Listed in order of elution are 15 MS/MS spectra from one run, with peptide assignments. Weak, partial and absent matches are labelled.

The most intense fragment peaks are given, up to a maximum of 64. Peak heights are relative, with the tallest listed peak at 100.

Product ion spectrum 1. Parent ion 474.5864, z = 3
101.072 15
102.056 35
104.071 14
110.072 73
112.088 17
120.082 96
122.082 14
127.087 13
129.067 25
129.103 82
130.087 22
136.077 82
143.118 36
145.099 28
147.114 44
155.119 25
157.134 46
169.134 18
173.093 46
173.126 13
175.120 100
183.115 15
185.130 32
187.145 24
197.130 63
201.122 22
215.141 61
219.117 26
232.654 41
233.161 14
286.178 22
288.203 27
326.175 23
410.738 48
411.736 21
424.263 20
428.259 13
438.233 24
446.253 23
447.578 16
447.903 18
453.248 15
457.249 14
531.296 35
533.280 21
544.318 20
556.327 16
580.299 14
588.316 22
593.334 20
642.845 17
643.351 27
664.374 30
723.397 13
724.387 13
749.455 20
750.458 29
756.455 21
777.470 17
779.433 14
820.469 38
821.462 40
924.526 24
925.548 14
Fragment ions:
  175.120 y1+
  120.082 immonium F
  110.072 immonium H
  232.654 y3++
  531.296 y8++
  102.056 immonium E
  664.374 y5+
  219.117 a2+
  924.526 y7+
  588.316 y9++
  593.334 y4+
  777.470 y6+
  453.248 precursor-CH4SO+++
Proposed peptides:
* M[Oxidation]VNHFIAEFK[Methyl]R | 0.70
* M[Oxidation]VNHFIAE[Methyl]FKR | 0.15
The doubt is over which residue is modified.

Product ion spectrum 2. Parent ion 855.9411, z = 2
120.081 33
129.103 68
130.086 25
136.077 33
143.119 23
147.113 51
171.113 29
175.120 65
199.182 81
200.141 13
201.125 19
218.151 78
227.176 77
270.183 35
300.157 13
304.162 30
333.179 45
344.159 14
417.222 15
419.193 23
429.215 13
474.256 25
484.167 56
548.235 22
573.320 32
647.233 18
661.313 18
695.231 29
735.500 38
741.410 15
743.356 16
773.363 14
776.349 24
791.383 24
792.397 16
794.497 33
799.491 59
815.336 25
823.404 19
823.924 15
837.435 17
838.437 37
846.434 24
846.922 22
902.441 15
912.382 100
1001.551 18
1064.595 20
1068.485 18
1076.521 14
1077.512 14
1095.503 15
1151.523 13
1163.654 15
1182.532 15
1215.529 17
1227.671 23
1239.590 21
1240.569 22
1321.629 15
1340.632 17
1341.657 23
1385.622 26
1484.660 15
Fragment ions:
  912.382 y8+
  199.182 a2+
  218.151 y2+
  227.176 b2+
  129.103 y1-H2O+
  799.491 b7+
  484.167 y4+
  147.113 y1+
  333.179 y3+
  270.183 int IVG
  136.077 immonium Y
  171.113 int GL
  1385.622 y12+
  815.336 y7+
  130.086 y1-NH3+
  143.119 int GL-CO
  846.922 precursor-H2O++
  201.125 y2-NH3+
  647.233 y5+
  1068.485 y9+
  1215.529 y10+
  1321.629 y12-CH4SO+
  1151.523 y10-CH4SO+
  200.141 y2-H2O+
  429.215 int PPAY
Proposed peptides:
* LIVGLM[Oxidation]RPPAYC[Trioxidation]DAK | 0.90
Mods: oxidation on M6 and trioxidation on C12
Elemental formula: C74H123N19O23S2

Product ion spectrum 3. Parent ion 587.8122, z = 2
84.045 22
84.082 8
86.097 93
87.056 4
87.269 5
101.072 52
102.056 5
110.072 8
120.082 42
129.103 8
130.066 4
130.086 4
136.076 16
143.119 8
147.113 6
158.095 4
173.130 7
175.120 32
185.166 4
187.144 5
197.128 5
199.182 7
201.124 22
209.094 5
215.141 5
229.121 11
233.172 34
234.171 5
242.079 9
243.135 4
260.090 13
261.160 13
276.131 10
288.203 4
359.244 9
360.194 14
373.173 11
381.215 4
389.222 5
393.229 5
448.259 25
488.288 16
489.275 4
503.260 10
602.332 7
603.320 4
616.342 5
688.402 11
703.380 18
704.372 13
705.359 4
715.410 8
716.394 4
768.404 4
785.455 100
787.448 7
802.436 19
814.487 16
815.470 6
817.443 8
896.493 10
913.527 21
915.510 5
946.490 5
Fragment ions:
  86.097 immonium L/I
  175.120 y1+
  802.436 y8+
  703.380 y7+
  260.090 b3+
  373.173 b4+
  503.260 y5+
  242.079 b3-H2O+
  915.510 y9+
  616.342 y6+
  158.095 y1-NH3+
Proposed peptides:
* [Formyl]-SSGIVSLGVGDR | 0.80

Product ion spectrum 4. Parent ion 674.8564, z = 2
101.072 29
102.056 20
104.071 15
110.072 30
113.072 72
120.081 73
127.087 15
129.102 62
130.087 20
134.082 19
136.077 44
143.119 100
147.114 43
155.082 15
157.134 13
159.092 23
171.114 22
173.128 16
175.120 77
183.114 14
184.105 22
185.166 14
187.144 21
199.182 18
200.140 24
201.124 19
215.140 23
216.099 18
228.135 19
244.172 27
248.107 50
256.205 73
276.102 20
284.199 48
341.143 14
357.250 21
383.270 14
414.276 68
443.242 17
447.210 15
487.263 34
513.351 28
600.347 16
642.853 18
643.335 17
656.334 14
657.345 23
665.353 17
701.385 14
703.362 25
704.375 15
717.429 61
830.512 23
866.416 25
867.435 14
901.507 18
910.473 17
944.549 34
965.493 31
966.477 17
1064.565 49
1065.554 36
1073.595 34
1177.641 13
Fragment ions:
  120.081 immonium F
  414.276 y4+
  129.102 y1-H2O+
  717.429 y7+
  248.107 a2+
  147.114 y1+
  1073.595 y10+
  944.549 y9+
  830.512 y8+
  357.250 y3+
  276.102 b2+
  102.056 immonium E
  130.087 y1-NH3+
  642.853 precursor-CH4SO++
  341.143 b3-CH4SO+
Proposed peptides:
* [Carbamidomethyl]-M[Oxidation]AENLGFVGPLK | 0.65

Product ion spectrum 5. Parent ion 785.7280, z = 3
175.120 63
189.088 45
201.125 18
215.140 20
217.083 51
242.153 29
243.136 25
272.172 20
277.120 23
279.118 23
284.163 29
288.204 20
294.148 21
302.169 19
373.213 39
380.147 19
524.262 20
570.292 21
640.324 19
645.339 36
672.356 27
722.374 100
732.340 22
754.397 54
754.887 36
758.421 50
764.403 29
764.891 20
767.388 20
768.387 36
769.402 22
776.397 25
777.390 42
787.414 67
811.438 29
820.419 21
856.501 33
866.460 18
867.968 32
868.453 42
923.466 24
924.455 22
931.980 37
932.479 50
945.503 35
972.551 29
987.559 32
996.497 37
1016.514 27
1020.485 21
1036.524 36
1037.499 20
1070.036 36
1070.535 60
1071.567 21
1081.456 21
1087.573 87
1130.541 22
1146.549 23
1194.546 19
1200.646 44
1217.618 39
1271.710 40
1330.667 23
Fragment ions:
  175.120 y1+
  1070.535 y17++ isotope
  754.397 y12++
  217.083 b2+
  932.479 y15++ isotope
  189.088 a2+
  931.980 y15++
  996.497 y16++
  1036.524 y8+
  1070.036 y17++
  867.968 y14++
  923.466 y15-NH3++
  820.419 y6+
Proposed peptides:
* SEFEQNLSEK[Methyl]LSEQELQFR | 0.30
* SEFEQNLSE[Methyl]KLSEQELQFR | 0.10
The doubt is over which residue is modified.

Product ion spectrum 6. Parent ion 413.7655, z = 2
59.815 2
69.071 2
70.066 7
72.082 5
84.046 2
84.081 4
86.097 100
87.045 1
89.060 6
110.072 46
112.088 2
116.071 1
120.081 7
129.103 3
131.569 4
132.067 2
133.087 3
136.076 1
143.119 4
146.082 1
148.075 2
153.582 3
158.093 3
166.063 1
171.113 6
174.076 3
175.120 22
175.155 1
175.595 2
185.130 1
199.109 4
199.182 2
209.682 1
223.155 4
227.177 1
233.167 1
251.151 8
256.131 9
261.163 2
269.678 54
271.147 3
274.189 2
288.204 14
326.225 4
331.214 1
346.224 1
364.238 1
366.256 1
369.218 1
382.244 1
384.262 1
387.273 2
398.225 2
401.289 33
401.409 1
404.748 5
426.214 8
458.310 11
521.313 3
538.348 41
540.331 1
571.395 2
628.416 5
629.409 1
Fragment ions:
  86.097 immonium L/I
  175.120 y1+
  458.310 y4+
  256.131 b3+
  171.113 a2+
  72.082 immonium V
  628.416 y6+
  199.109 b2+
  158.093 y1-NH3+
  387.273 y3+
  112.088 immonium R-NH3
  274.189 y2+
  571.395 y5+
  369.218 b4+
Proposed peptides:
* [Formyl]-GIGLAIVR | 0.85
Mods: formylation on the N-terminus
Elemental formula: C37H67N11O10

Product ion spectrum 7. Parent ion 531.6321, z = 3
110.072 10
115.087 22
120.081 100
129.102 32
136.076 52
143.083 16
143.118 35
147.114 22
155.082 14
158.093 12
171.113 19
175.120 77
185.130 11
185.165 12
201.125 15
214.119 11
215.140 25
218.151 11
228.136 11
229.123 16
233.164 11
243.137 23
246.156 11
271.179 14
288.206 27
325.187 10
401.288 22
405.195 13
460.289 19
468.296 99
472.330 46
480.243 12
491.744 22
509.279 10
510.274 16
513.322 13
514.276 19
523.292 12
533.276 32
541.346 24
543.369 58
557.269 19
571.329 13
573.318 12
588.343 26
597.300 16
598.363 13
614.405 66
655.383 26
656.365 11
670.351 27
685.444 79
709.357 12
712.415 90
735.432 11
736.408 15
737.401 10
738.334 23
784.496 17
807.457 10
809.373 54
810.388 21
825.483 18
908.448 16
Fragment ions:
  685.444 y7+
  175.120 y1+
  614.405 y6+
  543.369 y5+
  809.373 b8+
  472.330 y4+
  288.206 y2+
  215.140 a2+
  738.334 b7+
  243.137 b2+
  401.288 y3+
  908.448 b9+
  271.179 y2-NH3+
  158.093 y1-NH3+
  228.136 int GAV
  214.119 int AAA
Proposed peptides:
* LEQ[Deamidated]PDPGAVAAAAILR | 0.90
Mods: deamidation on Q3
Elemental formula: C70H117N19O23

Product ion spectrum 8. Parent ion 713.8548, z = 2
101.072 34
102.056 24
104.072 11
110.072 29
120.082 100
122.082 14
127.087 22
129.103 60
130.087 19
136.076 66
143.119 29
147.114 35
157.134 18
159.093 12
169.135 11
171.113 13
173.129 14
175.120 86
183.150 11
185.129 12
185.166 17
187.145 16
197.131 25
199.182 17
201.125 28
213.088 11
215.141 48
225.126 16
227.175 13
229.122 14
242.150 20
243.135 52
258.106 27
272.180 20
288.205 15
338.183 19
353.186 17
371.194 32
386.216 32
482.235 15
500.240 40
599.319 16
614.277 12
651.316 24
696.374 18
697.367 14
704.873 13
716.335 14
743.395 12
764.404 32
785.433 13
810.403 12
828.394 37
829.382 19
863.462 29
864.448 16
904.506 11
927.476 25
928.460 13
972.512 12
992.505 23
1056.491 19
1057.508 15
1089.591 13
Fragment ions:
  175.120 y1+
  136.076 immonium Y
  243.135 b2+
  215.141 a2+
  500.240 b4+
  828.394 y6+
  101.072 immonium Q
  371.194 b3+
  863.462 y7-CH4SO+
  927.476 y7+
  651.316 y5-CH4SO+
  102.056 a1+
  992.505 y8-CH4SO+
  338.183 y2+
  353.186 b3-H2O+
  225.126 b2-H2O+
Proposed peptides:
* [Formyl]-TLQEVLTM[Oxidation]EYR | 0.85
Mods: formylation on the N-terminus and oxidation on M8
Elemental formula: C61H99N15O22S

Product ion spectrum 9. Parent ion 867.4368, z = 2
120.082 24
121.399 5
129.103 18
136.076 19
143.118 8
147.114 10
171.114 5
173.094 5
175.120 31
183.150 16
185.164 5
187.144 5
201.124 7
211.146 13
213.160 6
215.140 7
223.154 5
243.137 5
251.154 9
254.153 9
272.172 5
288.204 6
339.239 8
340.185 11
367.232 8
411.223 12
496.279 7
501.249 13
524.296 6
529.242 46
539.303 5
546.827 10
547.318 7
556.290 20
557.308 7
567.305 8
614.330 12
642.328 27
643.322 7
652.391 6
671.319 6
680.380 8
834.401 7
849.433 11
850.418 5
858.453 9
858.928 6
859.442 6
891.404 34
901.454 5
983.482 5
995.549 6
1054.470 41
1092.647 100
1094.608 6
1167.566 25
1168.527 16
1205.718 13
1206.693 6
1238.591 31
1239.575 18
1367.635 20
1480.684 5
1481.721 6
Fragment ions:
  1054.470 y8+
  891.404 y7+
  175.120 y1+
  1238.591 y10+
  120.082 immonium F
  556.290 y4+
  1367.635 y11+
  136.076 immonium Y
  129.103 a1+
  411.223 int PLEA
  254.153 b2+
  339.239 a3+
  367.232 b3+
  496.279 b4+
  671.319 y5+
  858.928 precursor-NH3++
Proposed peptides:
* K[Formyl]PLEALYGYDYFAR | 0.80

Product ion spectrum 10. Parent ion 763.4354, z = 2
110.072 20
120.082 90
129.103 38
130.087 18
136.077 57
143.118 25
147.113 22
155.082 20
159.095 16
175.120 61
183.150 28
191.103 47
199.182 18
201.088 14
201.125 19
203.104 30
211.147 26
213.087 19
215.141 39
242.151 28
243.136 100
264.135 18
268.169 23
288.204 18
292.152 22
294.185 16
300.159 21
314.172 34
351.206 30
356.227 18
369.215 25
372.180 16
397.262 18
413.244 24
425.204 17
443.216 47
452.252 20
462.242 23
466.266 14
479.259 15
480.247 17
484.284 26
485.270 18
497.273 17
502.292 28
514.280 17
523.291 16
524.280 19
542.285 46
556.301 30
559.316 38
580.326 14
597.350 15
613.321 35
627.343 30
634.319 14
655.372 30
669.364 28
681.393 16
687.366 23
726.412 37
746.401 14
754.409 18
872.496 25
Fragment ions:
  243.136 b2+
  191.103 y2+
  443.216 int EIEA
  215.141 a2+
  559.316 y6+
  726.412 b7+
  314.172 int IEA
  556.301 b5+
  655.372 b6+
  242.151 int AVA
  502.292 y5+
  669.364 y7-H2O+
  484.284 y5-H2O+
  369.215 int GPLT
  413.244 int IEAV
  687.366 y7+
  268.169 int GPL
  292.152 y3+
  300.159 int EAV
  356.227 b3+
  485.270 b4+
  372.180 int EIE
Proposed peptides:
* IEIEAVAIQGPLTTA | 0.99
Mods: none
Elemental formula: C68H116N16O23

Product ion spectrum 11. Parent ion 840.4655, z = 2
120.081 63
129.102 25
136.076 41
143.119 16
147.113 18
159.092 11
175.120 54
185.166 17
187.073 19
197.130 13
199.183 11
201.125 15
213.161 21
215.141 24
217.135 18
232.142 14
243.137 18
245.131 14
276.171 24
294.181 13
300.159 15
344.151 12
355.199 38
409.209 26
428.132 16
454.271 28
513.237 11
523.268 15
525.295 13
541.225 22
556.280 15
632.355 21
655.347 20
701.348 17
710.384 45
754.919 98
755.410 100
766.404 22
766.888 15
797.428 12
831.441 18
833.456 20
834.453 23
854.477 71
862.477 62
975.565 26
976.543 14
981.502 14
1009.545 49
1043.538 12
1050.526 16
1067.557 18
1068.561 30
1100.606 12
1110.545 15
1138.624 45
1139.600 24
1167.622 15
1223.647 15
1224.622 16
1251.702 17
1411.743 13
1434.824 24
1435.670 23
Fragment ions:
  120.081 immonium F
  862.477 y7+
  175.120 y1+
  710.384 y12-H2O++
  1138.624 y9+
  136.076 immonium Y
  975.565 y8+
  215.141 a2+
  243.137 b2+
  831.441 precursor-H2O++
  1251.702 y10+
  300.159 b3+
Proposed peptides:
* EIGELYLPK[Formyl]FSISR | 0.85
Mods: formylation on K9
Elemental formula: C78H122N18O23

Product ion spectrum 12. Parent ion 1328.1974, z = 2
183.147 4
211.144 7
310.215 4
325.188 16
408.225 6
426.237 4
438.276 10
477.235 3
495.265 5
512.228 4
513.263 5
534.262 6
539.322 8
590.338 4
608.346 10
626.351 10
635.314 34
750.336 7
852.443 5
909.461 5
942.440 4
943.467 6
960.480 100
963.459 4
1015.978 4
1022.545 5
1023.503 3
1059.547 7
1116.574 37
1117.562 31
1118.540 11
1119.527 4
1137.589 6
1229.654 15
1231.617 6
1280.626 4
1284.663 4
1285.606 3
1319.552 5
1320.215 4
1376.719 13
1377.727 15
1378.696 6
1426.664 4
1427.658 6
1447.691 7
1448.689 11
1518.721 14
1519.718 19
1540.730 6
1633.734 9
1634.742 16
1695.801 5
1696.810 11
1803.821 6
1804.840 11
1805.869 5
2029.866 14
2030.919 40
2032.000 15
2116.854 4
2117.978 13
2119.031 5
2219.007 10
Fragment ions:
  960.480 y9+
  1116.574 y11+
  635.314 y6+
  325.188 int PVQ
  1377.727 y13+ isotope
  1229.654 y12+
  1376.719 y13+
  626.351 b6+
  438.276 b4+
  608.346 b6-H2O+
  539.322 b5+
  1059.547 y10+
  750.336 y7+
  211.144 b2+
  534.262 y5+
  1137.589 b11+
  852.443 b8+
  1022.545 b10+
  909.461 b9+
  426.237 int PVQT
  310.215 b3+
  183.147 a2+
  477.235 y4+
Proposed peptides:
* LPVQTSPEGLDAAFIGVPLDTGTSNR | 0.99
Mods: none
Elemental formula: C116H187N31O40

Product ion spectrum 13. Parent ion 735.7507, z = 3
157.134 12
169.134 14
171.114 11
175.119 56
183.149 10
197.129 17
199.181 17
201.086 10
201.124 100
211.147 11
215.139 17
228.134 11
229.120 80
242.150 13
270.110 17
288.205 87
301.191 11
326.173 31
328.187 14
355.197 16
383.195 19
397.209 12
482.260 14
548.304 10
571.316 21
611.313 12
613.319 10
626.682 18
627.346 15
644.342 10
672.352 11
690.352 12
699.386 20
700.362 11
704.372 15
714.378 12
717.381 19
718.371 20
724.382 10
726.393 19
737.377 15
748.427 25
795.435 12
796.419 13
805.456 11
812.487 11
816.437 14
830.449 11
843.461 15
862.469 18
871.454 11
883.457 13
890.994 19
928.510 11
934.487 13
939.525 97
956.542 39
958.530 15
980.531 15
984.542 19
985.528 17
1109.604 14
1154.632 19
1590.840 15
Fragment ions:
  201.124 a2+
  939.525 y18++
  288.205 y2+
  229.120 b2+
  175.119 y1+
  748.427 y14++
  571.316 y5+
  984.542 y9+
  890.994 y17++
  383.195 int PGDI
  1154.632 y11+
  626.682 y18+++
  862.469 y16++
  270.110 int PGD
  197.129 int VP
  980.531 y19-NH3++
  169.134 int VP-CO
  482.260 b5+
  328.187 b3+
  397.209 int PADI
  812.487 y7+
  228.134 int AVG
  171.114 int AV
Proposed peptides:
* DIVPGDIVEIAVGDK[Methyl]VPADIR | 0.85
Mods: methylation on K15
Elemental formula: C98H165N25O32

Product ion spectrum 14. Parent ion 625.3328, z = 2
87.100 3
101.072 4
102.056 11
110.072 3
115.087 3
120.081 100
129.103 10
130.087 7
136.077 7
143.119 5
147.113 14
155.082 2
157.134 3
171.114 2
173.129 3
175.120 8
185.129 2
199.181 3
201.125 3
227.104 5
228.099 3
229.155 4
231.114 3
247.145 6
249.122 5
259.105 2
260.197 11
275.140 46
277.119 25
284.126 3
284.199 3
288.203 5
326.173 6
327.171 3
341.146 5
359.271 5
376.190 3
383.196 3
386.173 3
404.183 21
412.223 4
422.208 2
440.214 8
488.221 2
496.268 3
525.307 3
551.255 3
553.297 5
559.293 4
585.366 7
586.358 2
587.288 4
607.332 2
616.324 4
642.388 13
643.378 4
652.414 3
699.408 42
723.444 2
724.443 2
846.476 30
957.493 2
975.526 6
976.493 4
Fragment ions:
  120.081 immonium F
  275.140 b2+
  699.408 y7+
  846.476 y8+
  277.119 int FE
  404.183 b3+
  147.113 y1+
  642.388 y6+
  102.056 immonium E
  260.197 y2+
  129.103 y1-H2O+
  585.366 y5+
  130.087 y1-NH3+
  975.526 y9+
  326.173 int PEV
  247.145 a2+
  227.104 int PE
  341.146 int GGPE
  359.271 y3+
  616.324 precursor-H2O++
  284.126 int GPE
  383.196 int GPEV
  386.173 b3-H2O+
  376.190 a3+
  551.255 b4+
  155.082 int GP
Proposed peptides:
* [Formyl]-VFEFGGPEVLK | 0.85
Mods: formylation on the N-terminus
Elemental formula: C60H88N12O17

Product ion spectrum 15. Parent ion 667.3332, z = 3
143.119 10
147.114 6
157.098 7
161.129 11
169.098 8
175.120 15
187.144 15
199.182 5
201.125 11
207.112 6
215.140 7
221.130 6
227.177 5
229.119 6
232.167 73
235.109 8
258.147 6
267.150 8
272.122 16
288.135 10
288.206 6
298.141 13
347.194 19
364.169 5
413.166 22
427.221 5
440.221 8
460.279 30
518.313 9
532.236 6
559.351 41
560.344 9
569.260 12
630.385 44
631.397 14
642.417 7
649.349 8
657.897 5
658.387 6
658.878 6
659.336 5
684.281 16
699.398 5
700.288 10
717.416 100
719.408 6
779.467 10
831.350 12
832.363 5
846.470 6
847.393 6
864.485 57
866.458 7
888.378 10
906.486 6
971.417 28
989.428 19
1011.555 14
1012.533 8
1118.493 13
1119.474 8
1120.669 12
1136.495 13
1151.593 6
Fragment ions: none made
Proposed peptides: unassigned

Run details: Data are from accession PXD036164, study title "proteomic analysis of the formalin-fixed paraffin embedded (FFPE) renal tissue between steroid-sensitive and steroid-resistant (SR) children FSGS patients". Species of origin: Homo sapiens. The digesting enzyme was trypsin. Tandem mass spectra were obtained on Q Exactive HF by means of HCD fragmentation.